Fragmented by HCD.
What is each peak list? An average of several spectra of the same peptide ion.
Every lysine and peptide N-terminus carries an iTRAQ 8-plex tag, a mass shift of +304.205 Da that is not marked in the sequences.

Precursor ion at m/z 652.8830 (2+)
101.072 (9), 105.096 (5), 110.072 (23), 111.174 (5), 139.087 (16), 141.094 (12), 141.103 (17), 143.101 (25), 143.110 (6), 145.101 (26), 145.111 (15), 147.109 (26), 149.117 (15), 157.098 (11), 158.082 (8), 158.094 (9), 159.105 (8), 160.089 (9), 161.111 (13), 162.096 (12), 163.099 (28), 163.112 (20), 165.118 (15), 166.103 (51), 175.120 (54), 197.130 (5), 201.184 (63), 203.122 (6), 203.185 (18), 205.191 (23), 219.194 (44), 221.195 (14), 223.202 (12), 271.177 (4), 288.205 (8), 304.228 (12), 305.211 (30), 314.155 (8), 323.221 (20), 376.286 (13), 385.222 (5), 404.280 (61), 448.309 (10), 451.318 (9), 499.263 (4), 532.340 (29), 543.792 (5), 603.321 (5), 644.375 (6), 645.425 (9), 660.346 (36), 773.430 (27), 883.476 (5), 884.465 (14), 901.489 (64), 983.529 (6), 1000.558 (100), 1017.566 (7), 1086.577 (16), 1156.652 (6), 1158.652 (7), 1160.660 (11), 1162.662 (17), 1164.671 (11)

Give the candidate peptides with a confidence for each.
VQIGSNNIR
Confidence: secure

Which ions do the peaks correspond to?
101.072 [Imm-Q], 158.094 [y1-NH3], 175.120 [y1], 271.177 [y2-NH3], 288.205 [y2], 305.211 [intact tag], 376.286 [a1], 385.222 [y3-NH3], 404.280 [b1], 499.263 [y4-NH3], 532.340 [b2], 603.321 [y5], 644.375 [p-NH3++], 645.425 [b3], 660.346 [y6], 773.430 [y7], 883.476 [y8-H2O], 884.465 [y8-NH3], 901.489 [y8], 1017.566 [b7]

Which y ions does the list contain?
y1, y2, y5, y6, y7 and y8.

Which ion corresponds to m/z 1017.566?
The ion observed at m/z 1017.566 is b7. It represents the first 7 residues (VQIGSNN), charge 1+.

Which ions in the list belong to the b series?
b1, b2, b3 and b7.

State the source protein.
Beta sliding clamp (dnaN, P0A988), residues 216 to 224.